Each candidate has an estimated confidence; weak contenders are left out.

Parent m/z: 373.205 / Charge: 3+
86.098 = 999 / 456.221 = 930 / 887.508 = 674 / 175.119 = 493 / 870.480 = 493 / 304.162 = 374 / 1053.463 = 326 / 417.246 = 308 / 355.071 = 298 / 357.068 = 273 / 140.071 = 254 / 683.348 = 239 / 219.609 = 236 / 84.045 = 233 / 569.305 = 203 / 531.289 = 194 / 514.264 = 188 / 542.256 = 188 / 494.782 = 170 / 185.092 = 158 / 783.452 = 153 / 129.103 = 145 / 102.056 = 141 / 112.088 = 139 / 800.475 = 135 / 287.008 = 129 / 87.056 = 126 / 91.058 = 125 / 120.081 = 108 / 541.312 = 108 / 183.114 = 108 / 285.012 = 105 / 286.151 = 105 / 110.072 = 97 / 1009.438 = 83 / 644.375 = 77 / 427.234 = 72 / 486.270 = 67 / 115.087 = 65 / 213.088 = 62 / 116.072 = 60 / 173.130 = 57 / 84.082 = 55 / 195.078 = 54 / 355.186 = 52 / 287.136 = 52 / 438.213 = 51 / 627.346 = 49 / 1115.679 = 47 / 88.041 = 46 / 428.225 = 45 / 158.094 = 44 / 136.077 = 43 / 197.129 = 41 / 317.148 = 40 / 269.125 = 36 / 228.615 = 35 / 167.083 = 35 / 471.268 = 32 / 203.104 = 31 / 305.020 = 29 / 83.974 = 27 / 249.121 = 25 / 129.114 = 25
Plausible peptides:
- ETSRLNIER 0.99
Modified residues: none
Formula: C45H80N16O17
Monoisotopic mass: 1116.5887 Da
Explained intensity: 65%
Bond coverage: 8 of 8
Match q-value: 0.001
Observed mass: 1116.593 Da
Residues whose order the peaks leave open: none
Peak annotations: imm(E-18) at 84.045, imm(L/I) at 86.098, imm(N) at 87.056, a(1) at 102.056, imm(R-17) at 112.088, imm(R) at 129.114, y(1)-17 at 158.094, y(1) at 175.119, a(2) at 203.104, b(2)-18 at 213.088, b(4)-18^2 at 228.615, y(2)-18 at 286.151, y(2)-17 at 287.136, y(2) at 304.162, y(3) at 417.246, b(4)-18 at 456.221, internal-SRLN at 471.268, y(8)-17^2 at 486.270, y(8)^2 at 494.782, y(4)-17 at 514.264, y(4) at 531.289, b(5)-18 at 569.305, y(5)-17 at 627.346, y(5) at 644.375, b(6)-18 at 683.348, y(6)-17 at 783.452, y(6) at 800.475, y(7)-17 at 870.480, y(7) at 887.508

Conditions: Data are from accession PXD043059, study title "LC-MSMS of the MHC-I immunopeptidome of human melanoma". The sample derives from Homo sapiens. Experimental condition: extract: MHC class I immunoprecipitated peptides. The peptides went into the measurement without being digested by a protease. Source instrument: orbitrap.